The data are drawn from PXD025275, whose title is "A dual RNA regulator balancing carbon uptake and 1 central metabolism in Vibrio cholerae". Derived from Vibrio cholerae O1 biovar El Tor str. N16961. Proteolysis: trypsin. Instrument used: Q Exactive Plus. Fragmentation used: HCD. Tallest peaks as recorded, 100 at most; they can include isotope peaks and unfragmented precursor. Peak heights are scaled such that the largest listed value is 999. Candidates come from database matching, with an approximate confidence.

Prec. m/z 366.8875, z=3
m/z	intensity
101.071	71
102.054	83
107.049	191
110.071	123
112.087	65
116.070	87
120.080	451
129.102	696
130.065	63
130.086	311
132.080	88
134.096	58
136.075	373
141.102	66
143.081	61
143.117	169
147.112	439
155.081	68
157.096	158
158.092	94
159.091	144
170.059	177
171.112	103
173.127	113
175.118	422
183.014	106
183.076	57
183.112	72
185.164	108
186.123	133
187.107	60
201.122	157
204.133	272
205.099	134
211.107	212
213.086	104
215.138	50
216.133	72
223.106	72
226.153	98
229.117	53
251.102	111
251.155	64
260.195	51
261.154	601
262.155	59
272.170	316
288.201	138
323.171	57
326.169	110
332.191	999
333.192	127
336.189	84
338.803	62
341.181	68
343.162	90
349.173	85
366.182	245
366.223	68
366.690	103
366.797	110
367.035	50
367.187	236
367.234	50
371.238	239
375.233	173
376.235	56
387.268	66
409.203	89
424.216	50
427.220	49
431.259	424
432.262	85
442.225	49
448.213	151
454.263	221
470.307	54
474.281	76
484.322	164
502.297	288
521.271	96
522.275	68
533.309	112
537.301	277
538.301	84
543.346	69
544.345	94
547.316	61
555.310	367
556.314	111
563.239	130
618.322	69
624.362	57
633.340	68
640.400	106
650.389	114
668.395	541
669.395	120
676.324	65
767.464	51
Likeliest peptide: KPDITLVAGGK
How sure: 99%
Mods: none
Elemental formula: C49H87N13O15
Theoretical neutral mass: 1097.6445 Da
Mass error: -3.4 ppm
Cleavages seen: 9 of 10
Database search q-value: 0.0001
Source protein: Cell division protein FtsZ (ftsZ, Q9KPH1)
Precursor neutral mass: 1097.641 Da
Stretches of unproven order: K1-P2
Matched peaks: y4 at 332.19 | y1-H2O at 129.10 | y3 at 261.15 | b6 at 668.40 | y1 at 147.11 | y5 at 431.26 | b5 at 555.31 | y1-NH3 at 130.09 | b5-H2O at 537.30 | y2 at 204.13 | b4 at 454.26 | b7-H2O++ at 375.23 | y2-H2O at 186.12 | y4 13C at 333.19 | b6 13C at 669.40 | b6-H2O at 650.39 | b5 13C at 556.31 | int. PDI at 326.17 | a6 at 640.40 | b2 at 226.15 | y6 at 544.35 | y5 13C at 432.26 | b5-H2O 13C at 538.30 | y5++ at 216.13 | b3 at 341.18 | y2-NH3 at 187.11 | y3 13C at 262.16 | b3-H2O at 323.17 | b7 at 767.46 | int. PDIT at 427.22